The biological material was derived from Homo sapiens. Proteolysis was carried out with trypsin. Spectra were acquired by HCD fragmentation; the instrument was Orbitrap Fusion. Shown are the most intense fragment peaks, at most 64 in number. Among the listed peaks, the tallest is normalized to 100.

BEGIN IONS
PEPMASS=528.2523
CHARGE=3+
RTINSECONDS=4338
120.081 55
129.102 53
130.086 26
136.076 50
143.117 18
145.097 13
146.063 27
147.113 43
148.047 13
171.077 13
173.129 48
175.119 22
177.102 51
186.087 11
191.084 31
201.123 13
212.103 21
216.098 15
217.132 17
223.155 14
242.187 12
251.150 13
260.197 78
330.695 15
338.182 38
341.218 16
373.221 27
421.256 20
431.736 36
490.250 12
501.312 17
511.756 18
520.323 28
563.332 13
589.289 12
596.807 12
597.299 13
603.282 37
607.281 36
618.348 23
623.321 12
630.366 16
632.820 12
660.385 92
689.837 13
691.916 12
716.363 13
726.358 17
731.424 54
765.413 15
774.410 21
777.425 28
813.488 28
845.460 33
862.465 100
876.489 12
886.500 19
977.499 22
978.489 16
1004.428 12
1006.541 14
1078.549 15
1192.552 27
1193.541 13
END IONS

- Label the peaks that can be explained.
  147.113 y1 | 260.197 y2 | 490.250 y4 | 618.348 y5 | 765.413 y6 | 862.465 y7 | 431.736 y7^2 | 977.499 y8 | 1078.549 y9 | 596.807 y10^2 | 726.358 y13^2 | 129.102 y1-18 | 130.086 y1-17 | 242.187 y2-18 | 623.321 y11-18^2 | 191.084 a2 | 373.221 int. PFK | 603.282 int. PFKDD | 716.363 int. PFKDDL | 120.081 F immonium

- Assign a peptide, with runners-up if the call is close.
  MSTANTDPFKDDLK
Confidence in the match: 0.99
Other contenders: -

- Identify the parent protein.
  Gamma-tubulin complex component 2 (TUBGCP2, Q9BSJ2), residues 561 to 574.

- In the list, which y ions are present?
  y1, y2, y4, y5, y6, y7, y8, y9, y10 and y13.